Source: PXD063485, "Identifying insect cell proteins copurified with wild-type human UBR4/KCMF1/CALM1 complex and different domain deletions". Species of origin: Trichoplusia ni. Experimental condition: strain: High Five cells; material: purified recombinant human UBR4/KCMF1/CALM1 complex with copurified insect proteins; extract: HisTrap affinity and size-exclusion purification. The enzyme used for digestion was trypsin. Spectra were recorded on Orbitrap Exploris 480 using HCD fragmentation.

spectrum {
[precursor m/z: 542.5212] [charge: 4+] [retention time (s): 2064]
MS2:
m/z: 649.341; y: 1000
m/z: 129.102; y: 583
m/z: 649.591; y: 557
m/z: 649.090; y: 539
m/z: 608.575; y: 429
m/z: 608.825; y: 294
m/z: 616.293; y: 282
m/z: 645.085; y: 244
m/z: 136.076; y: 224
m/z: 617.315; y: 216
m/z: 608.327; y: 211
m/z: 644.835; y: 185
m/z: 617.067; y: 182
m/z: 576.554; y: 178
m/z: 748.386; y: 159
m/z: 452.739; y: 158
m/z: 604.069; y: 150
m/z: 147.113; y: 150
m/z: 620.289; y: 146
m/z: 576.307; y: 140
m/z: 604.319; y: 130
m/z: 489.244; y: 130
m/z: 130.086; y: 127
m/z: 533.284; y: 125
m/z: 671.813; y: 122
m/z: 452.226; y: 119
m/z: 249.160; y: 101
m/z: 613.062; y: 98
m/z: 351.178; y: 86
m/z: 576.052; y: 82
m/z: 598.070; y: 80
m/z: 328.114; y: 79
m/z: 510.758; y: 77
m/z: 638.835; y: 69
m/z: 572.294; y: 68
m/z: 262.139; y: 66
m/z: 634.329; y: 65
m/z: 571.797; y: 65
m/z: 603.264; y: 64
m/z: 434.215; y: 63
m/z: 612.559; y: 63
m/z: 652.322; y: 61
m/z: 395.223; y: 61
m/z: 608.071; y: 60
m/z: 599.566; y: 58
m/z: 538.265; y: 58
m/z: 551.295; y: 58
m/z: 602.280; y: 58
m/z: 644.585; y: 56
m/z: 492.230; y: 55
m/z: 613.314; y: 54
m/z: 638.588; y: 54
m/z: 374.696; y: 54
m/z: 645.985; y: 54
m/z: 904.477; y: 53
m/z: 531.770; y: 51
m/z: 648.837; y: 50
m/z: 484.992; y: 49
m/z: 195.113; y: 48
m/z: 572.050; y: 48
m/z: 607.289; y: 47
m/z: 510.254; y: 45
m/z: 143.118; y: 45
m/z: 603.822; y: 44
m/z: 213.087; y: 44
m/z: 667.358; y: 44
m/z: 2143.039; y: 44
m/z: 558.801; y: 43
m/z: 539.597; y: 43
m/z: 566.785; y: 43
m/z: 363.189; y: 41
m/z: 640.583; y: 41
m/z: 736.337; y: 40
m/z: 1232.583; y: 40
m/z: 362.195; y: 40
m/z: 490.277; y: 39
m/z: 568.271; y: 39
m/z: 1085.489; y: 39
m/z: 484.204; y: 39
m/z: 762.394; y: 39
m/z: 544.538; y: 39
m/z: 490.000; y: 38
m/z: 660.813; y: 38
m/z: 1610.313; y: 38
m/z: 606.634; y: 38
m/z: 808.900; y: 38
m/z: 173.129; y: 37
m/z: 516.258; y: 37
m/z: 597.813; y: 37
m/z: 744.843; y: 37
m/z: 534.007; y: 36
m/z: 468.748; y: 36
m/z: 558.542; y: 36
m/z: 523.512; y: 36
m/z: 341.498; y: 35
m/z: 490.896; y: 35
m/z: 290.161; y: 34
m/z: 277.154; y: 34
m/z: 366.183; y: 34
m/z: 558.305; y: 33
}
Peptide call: [+43.0058]-GLHTVKQEPDDGVKQETDK - 80%
What each peak is: {"y1-H2O": 129.10, "y11^2+": 616.29, "y6": 748.39, "y8^2+": 452.74, "y1": 147.11, "y5": 620.29, "y17^4+": 489.24, "y1-NH3": 130.09, "b5-H2O": 533.28, "y12-H2O^2+": 671.81, "b4": 452.23, "b3": 351.18, "internal PDD": 328.11, "y2": 262.14, "y5-NH3": 603.26, "b4-H2O": 434.22, "b7-H2O^2+": 395.22, "precursor-NH3^4+": 538.27, "b5": 551.30, "y5-H2O": 602.28, "y4": 492.23, "y6^2+": 374.70, "y8": 904.48, "y11-H2O^2+": 607.29, "y9^2+": 510.25, "y14^3+": 539.60, "y3": 363.19, "y13-NH3^2+": 736.34, "internal PDDGV": 484.20, "b12^2+": 660.81, "y14^2+": 808.90, "y13^2+": 744.84, "b8^2+": 468.75, "y6-NH3^2+": 366.18}